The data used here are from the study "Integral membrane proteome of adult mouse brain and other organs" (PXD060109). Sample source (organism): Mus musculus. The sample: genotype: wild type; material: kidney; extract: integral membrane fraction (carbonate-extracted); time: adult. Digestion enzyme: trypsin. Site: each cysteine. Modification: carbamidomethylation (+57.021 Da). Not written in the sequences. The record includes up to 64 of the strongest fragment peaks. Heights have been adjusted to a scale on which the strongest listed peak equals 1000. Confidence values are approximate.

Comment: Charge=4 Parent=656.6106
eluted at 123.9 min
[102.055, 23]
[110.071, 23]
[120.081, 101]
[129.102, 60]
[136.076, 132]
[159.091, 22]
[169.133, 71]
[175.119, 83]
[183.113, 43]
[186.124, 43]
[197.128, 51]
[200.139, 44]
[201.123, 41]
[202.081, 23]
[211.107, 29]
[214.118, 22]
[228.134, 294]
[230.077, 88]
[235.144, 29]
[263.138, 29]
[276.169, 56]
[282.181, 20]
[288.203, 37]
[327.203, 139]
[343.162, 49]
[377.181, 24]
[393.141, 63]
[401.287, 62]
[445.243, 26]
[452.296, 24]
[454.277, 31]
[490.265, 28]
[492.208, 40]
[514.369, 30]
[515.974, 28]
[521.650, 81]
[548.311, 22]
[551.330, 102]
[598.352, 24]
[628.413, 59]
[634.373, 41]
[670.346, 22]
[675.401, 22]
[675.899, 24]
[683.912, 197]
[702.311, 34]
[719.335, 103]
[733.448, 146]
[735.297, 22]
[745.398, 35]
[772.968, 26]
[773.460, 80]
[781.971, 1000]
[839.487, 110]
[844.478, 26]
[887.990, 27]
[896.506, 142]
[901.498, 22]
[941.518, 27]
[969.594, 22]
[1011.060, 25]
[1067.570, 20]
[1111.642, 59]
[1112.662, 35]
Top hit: INVYNDLNDPVVRPLGSENLLLR [confident, 99%]
Precursor error: +0.1 ppm; Explained intensity: 81%; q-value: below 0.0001; Observed mass: 2622.413 Da; Order taken from the database: I1-N2, N5-D6, P14-G16, S17-E18
Peak annotations: 102.055 (E immonium); 136.076 (Y immonium); 169.133 (internal PV-CO); 175.119 (y1); 186.124 (internal NV-CO); 197.128 (internal PV); 200.139 (a2); 202.081 (internal ND-CO); 211.107 (b2-NH3); 214.118 (internal NV); 228.134 (b2); 230.077 (internal ND); 235.144 (internal VY-CO); 263.138 (internal VY); 288.203 (y2); 327.203 (b3); 343.162 (internal NDL); 377.181 (internal NVY); 393.141 (internal YND); 401.287 (y3); 452.296 (internal PVVR); 490.265 (b4); 492.208 (internal VYND); 514.369 (y4); 521.650 (y14^3+); 628.413 (y5); 634.373 (y11^2+); 675.401 (y12-NH3^2+); 675.899 (y12-NH3^2+ isotope); 683.912 (y12^2+); 702.311 (b6-NH3); 719.335 (b6); 733.448 (y13^2+); 772.968 (y14-H2O^2+); 773.460 (y14-NH3^2+); 781.971 (y14^2+); 839.487 (y15^2+); 844.478 (y7); 887.990 (y16-NH3^2+); 896.506 (y16^2+); 1111.642 (y10)